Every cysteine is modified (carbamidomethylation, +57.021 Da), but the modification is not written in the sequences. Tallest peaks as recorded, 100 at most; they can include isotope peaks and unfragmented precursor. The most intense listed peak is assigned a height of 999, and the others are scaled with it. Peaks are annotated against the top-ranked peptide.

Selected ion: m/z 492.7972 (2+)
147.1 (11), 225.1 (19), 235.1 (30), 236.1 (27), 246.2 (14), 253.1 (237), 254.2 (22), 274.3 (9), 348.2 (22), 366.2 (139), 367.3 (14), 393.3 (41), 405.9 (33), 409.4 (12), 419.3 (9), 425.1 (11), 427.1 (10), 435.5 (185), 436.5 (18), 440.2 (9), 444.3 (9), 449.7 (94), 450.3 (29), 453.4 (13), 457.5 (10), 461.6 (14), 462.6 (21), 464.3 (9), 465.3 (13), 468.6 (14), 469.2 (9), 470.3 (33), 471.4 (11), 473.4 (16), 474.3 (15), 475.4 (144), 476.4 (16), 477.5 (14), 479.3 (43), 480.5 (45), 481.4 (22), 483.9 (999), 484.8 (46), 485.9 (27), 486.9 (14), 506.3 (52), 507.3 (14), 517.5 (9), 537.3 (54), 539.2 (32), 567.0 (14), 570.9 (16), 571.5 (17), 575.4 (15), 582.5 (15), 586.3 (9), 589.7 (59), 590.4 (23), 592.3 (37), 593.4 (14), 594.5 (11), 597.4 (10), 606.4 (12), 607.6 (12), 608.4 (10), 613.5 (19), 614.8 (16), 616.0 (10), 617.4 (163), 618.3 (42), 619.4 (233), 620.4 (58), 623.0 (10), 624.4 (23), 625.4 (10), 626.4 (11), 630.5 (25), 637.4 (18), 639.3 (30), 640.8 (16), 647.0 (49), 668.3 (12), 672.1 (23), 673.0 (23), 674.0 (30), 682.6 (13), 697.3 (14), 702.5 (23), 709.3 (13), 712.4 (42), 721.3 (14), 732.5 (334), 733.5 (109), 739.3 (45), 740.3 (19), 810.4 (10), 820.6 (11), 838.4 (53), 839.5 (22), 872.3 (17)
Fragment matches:
- prec-H2O(2+), 483.9
- y6, 732.5
- b2, 253.1
- y5, 619.4
- y7(2+), 435.5
- b3, 366.2
- y6 isotope, 733.5
- y5 isotope, 620.4
- b7, 838.4
- y4, 506.3
- b6, 739.3
- b4, 479.3
- y3, 393.3
- b5, 592.3
- b2-H2O, 235.1
- b3-H2O, 348.2
- b7 isotope, 839.5
- b6 isotope, 740.3
- y4 isotope, 507.3
- b5 isotope, 593.4
- b3 isotope, 367.3
Putative peptide: N[+0.9840]HILLFVK, probability 98%
Mods: deamidation on N1
Matched intensity: 59%
Neutral mass: 983.580 Da
Stretches of unproven order: none

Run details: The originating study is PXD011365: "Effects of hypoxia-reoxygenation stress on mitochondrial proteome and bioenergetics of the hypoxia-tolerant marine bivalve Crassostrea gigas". Sample source (organism): Magallana gigas. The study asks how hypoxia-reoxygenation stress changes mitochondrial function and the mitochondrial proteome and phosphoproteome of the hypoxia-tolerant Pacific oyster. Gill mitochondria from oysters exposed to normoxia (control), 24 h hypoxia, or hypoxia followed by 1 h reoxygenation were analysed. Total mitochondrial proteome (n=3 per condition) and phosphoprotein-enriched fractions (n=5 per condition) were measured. Sample conditions: material: gill mitochondria; extract: phosphoprotein-enriched mitochondrial proteins. Protease used: trypsin. Fragment m/z values are accurate only to about 0.5.